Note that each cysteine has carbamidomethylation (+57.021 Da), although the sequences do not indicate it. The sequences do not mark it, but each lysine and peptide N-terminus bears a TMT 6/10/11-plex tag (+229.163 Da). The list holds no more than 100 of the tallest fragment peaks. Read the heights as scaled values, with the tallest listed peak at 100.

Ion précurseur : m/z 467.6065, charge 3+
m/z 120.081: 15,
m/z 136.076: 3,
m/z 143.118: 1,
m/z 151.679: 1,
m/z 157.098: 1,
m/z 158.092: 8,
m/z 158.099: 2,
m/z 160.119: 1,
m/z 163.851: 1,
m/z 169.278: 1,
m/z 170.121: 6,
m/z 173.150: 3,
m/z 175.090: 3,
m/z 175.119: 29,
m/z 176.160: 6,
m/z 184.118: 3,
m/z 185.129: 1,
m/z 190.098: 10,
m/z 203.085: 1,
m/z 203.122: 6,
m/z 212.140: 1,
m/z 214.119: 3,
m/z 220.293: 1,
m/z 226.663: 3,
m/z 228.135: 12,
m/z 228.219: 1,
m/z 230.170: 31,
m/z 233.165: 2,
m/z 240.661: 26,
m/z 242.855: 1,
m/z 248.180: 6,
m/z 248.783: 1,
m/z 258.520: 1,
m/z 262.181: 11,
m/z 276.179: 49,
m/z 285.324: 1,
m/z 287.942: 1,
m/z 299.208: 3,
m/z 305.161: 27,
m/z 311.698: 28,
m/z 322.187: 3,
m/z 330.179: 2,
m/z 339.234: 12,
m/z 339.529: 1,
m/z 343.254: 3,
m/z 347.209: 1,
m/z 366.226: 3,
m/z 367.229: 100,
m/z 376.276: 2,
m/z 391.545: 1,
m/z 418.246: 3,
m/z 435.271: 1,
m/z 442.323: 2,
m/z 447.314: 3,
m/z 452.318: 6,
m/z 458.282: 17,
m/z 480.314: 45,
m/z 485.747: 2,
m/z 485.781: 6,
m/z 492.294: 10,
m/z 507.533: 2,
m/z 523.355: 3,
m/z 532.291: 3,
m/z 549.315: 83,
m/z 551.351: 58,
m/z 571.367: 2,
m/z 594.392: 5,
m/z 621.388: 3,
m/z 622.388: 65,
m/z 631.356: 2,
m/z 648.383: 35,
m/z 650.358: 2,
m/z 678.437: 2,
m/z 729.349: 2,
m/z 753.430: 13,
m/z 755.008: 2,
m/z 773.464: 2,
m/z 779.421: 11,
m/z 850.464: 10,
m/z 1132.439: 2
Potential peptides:
#1 HLAAMVGGLFR [99%]
Mods: only the fixed ones; Elemental formula: C61[13C]4H106N17[15N]O14S; Calculated mass: 1399.7961 Da; Explained intensity: 84%; Backbone bonds with an ion: 10 of 10; Taxon: Homo sapiens
Labelled peaks: [(120.081, "Imm-F"), (157.098, "int(VG)"), (158.092, "y1-NH3"), (175.090, "int(AM-CO)"), (175.119, "y1"), (184.118, "b1²⁺"), (185.129, "int(LA)"), (203.085, "int(AM)"), (214.119, "int(VGG)"), (228.135, "int(GGL)"), (230.170, "intact tag"), (240.661, "b2²⁺"), (276.179, "b3²⁺"), (305.161, "y2-NH3"), (311.698, "b4²⁺"), (322.187, "y2"), (339.234, "a1"), (367.229, "b1"), (418.246, "y3-NH3"), (435.271, "y3"), (452.318, "a2"), (480.314, "b2"), (492.294, "y4"), (523.355, "a3"), (532.291, "y5-NH3"), (549.315, "y5"), (551.351, "b3"), (594.392, "a4"), (622.388, "b4"), (631.356, "y6-NH3"), (648.383, "y6"), (753.430, "b5"), (779.421, "y7"), (850.464, "y8")]

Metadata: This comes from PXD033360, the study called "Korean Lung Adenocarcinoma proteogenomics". The sample originates from Homo sapiens. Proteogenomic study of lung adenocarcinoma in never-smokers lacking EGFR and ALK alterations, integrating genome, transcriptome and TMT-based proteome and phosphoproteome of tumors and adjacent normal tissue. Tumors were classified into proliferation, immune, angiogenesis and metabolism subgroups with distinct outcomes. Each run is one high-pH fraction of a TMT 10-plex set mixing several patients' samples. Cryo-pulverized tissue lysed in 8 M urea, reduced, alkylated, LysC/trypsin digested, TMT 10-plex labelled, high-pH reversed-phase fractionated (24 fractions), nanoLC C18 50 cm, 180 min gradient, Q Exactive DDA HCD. The protein sample was treated with trypsin for digestion. The instrument in this experiment was Q Exactive; ions were fragmented by HCD.